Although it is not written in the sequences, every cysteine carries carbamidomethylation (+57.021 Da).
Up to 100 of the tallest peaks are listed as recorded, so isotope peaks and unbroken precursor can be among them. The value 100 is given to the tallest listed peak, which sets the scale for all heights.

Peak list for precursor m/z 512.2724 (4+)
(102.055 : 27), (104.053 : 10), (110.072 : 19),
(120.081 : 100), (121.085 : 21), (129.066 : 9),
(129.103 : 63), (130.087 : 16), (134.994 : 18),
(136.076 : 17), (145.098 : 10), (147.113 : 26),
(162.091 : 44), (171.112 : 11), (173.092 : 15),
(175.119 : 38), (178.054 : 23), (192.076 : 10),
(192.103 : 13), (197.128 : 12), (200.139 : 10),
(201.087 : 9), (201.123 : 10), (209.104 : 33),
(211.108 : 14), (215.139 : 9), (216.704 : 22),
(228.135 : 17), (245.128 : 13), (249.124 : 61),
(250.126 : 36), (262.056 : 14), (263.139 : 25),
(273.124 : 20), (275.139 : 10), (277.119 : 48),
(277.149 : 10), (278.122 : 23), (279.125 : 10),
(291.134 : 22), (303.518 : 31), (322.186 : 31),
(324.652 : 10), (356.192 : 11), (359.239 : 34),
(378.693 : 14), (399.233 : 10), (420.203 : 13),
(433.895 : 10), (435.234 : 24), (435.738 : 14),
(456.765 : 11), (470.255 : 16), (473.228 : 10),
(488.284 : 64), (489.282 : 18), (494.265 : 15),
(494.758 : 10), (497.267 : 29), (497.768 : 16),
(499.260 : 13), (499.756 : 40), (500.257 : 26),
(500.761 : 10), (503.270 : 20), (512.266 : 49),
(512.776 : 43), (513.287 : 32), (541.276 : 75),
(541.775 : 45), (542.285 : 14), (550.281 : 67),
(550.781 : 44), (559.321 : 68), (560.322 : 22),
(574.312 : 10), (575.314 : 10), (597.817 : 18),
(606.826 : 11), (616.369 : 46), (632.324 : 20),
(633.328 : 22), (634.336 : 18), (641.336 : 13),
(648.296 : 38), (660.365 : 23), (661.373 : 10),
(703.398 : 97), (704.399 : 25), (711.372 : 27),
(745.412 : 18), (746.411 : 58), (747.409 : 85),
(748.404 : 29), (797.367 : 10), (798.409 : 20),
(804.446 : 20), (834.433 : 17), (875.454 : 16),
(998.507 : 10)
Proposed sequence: AHIPHAELETLSSTAEAIR
Posterior probability: 99%
PTMs: none
Molecular formula: C88H144N26O30
Monoisotopic mass: 2045.0542 Da
Bond coverage: 13 of 18
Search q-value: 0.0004
Protein: Prephenate dehydratase (pheA, A0ABT6TDG7)
Precursor neutral mass: 2045.060 Da
Residues the ladder does not order: A1-H2, P4-E7, A17-I18
Fragment assignments: 541.28 = b10-H2O++; 559.32 = y5; 550.28 = b10++; 488.28 = y4; 541.78 = b10-H2O++ isotope; 550.78 = b10++ isotope; 499.76 = b9++; 175.12 = y1; 359.24 = y3; 209.10 = b2; 322.19 = b3; 102.06 = Imm-E; 500.26 = b9++ isotope; 435.23 = b8++; 660.37 = y6; 560.32 = y5 isotope; 110.07 = Imm-H; 597.82 = b11-H2O++; 834.43 = y8; 378.69 = b7++; 435.74 = b8++ isotope; 641.34 = b12-H2O++; 606.83 = b11++; 500.76 = b9++ 2nd isotope; 473.23 = internal-ELET; 433.90 = b12+++; 998.51 = b9; 661.37 = y6 isotope

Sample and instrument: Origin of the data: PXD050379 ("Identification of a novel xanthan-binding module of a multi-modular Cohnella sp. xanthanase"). Organism of origin: Cohnella sp. Conditions of this sample: strain: 56 VKM B-36720; genome: JAZDQE000000000; material: culture supernatant (secretome); extract: in-gel tryptic digest. enzyme=trypsin. Note that the data were acquired on Q Exactive HF with HCD fragmentation.